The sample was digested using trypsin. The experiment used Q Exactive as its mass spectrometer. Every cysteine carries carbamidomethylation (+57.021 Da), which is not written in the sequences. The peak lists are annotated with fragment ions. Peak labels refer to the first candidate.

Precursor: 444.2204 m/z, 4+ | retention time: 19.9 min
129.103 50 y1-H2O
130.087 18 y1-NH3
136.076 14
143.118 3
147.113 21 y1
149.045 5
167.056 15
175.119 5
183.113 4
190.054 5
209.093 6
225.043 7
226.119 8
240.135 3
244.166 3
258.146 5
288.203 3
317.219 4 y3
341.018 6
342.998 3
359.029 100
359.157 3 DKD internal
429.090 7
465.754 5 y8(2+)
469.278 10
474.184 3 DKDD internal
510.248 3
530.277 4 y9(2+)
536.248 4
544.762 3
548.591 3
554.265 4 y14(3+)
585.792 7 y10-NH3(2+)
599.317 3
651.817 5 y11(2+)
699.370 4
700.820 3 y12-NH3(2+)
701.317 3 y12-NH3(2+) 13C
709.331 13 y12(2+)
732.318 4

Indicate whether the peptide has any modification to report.
No, none to report.

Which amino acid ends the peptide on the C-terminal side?
That is lysine (K).

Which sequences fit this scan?
IDKDDQEVDRNEGLK
Confidence in the match: 99%

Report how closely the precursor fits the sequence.
Calculated m/z: 444.2208; error: -0.9 ppm.